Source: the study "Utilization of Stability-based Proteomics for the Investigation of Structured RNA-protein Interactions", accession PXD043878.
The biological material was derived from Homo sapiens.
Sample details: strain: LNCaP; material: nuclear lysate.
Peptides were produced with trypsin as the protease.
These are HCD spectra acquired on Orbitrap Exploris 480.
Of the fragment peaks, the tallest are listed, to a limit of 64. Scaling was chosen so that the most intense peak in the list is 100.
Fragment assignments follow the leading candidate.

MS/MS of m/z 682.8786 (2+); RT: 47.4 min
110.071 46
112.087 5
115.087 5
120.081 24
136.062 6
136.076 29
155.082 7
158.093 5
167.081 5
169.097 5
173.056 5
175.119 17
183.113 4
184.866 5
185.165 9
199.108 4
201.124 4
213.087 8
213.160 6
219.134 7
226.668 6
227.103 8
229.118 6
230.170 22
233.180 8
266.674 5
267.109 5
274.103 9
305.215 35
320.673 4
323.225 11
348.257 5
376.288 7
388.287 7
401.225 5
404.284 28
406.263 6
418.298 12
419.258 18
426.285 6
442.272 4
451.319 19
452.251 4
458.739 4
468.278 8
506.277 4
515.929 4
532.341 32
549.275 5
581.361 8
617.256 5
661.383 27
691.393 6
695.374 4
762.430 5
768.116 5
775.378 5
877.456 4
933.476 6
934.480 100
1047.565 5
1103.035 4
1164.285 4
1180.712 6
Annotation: {"y2 +IS": 219.134, "b1 +[TMTpro]-V": 404.284, "b2 +Q": 532.341, "b3 +E": 661.383, "b4 +T": 762.430, "b6 +GD": 934.480, "b7 +I": 1047.565, "y2-H2O": 201.124, "a1": 376.288, "TGD internal": 274.103, "tag ion": 305.215}
Suggested sequence: [TMTpro]-VQETGDIVIS [99%]
Molecular formula: C53[13C]7H102N12[15N]2O21
Monoisotopic mass: 1363.7520 Da
Precursor mass error: -6.8 ppm
Bond coverage: 7 of 9
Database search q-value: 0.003
From protein: Peroxisomal multifunctional enzyme type 2 (HSD17B4, P51659)
Protein positions: 590-599
Specificity: one end was not made by the enzyme
Order taken from the database: G5-D6, I9-S10